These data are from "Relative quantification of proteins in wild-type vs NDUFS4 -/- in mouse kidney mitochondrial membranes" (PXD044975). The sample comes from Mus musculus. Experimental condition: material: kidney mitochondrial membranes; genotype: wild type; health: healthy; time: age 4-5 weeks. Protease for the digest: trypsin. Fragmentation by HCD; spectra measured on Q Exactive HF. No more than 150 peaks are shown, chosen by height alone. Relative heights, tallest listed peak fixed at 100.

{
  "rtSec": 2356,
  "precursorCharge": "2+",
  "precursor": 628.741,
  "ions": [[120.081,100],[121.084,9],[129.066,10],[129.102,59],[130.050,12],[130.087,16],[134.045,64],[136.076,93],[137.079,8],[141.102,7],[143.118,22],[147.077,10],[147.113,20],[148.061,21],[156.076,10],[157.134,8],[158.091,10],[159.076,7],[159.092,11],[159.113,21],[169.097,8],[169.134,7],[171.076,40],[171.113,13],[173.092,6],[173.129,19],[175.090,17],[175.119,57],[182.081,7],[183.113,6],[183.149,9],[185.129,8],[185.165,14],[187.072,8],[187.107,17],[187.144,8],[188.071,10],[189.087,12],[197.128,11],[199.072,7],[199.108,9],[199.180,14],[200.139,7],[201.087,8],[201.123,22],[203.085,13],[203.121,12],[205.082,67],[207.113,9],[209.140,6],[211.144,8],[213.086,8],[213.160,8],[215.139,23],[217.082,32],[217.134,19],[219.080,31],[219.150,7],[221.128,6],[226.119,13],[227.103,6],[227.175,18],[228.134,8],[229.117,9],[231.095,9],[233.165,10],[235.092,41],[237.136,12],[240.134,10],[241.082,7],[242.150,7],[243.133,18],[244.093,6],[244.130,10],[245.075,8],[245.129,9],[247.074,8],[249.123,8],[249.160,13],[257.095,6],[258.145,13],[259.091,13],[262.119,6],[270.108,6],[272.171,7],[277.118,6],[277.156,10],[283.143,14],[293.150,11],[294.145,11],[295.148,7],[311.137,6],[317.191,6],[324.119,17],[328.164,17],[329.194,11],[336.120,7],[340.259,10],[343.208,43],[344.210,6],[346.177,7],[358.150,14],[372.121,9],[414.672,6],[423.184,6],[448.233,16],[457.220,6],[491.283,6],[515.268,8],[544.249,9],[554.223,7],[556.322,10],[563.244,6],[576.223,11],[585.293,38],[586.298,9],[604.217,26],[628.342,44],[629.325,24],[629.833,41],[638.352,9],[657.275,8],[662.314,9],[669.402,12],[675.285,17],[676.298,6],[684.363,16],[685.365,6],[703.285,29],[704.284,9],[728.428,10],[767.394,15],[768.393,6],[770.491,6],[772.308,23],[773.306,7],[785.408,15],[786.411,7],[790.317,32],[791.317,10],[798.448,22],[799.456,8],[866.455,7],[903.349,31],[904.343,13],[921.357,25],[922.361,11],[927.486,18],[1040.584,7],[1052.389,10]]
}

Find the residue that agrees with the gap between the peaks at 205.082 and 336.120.
The spacing comes out at 131.038. That corresponds to methionine (M), residue mass 131.040.

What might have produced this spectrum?
DMGYHVSMMAD (prob. 98%)

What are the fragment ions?
y1 (134.045); imm Y (136.076); imm Y isotope (137.079); y2-H2O (187.072); y2 (205.082); a2 (219.080); b2 (247.074); y3 (336.120); int GYH (358.150); int GYHV (457.220); a5 (576.223); b5 (604.217); b6 (703.285); b6 isotope (704.284); b7-H2O (772.308); b7-H2O isotope (773.306); b7 (790.317); b7 isotope (791.317); b8-H2O (903.349); b8 (921.357); b8 isotope (922.361); b9 (1052.389)

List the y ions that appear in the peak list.
y1, y2 and y3.

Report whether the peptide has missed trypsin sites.
No missed sites.

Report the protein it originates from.
V-type proton ATPase catalytic subunit A (Atp6v1a, P50516), residues 339 to 349.